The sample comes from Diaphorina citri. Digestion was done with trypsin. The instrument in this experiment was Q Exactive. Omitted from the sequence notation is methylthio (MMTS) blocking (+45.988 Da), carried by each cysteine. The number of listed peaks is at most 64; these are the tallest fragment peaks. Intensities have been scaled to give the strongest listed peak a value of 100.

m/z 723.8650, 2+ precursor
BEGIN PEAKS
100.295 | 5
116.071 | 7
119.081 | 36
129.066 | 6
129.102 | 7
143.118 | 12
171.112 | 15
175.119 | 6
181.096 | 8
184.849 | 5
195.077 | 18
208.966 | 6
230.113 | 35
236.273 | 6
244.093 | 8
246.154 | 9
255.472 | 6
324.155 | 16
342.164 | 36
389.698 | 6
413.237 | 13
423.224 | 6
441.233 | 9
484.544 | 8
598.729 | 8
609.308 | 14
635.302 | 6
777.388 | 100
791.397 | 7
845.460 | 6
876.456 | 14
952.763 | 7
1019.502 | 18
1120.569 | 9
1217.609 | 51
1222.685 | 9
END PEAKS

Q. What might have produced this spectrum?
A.
#1 TQPTE(me)VPSAFEAR | fairly confident, 90%

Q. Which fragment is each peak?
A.
175.119  y1
246.154  y2
777.388  y7
876.456  y8
1019.502  y9
1120.569  y10
1217.609  y11
609.308  y11(2+)
230.113  b2
324.155  internal PTE(me)-H2O
342.164  internal PTE(me)
441.233  internal PTE(me)V

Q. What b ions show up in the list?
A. b2.